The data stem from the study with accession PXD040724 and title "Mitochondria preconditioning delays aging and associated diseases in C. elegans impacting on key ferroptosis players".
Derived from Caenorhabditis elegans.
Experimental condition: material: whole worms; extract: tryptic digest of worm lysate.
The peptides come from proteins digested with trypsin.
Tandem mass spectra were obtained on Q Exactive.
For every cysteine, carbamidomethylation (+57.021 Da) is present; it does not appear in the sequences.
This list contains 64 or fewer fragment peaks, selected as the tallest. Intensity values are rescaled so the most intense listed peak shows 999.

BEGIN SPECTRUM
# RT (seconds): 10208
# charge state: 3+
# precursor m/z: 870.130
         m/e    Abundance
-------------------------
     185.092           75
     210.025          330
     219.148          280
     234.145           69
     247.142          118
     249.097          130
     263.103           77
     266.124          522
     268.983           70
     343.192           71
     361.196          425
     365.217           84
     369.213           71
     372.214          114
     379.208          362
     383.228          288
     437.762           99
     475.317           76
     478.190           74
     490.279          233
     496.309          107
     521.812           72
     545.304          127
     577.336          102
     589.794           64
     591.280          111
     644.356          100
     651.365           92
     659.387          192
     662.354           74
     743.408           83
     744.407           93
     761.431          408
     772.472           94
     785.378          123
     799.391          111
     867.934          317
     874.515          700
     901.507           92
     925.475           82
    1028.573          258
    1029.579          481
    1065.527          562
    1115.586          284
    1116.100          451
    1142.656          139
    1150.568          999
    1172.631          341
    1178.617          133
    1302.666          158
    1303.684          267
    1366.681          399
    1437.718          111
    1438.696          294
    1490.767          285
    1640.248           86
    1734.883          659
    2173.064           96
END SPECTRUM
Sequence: HQLPVSVIPSLAGMISQEMDKLSK
P(correct): 99%
Also possible: none close
PTMs: none
Elemental formula: C114H194N30O35S2
Share of listed intensity explained: 49%
Bonds covered: 12 of 23
Taxon: Caenorhabditis elegans
Order not shown by the fragments: H1-Q2, P4-S6, P9-L11, G13-M14, S16-E18, M19-D20, K21-L22, S23-K24
Peak assignments:
874.515  b8
1734.883  y16
1065.527  y9
266.124  b2
361.196  y6^2
761.431  b7
1366.681  y12
379.208  b3
867.934  y16^2
383.228  PVSV internal
1115.586  y21^2
1178.617  y10
249.097  b2-17
372.214  b7-18^2
1437.718  y13
577.336  b11-18^2
644.356  b6-18
437.762  b8^2
744.407  b7-17
743.408  b7-18
475.317  y4
185.092  PS internal
662.354  b6
369.213  PSLA internal
234.145  y2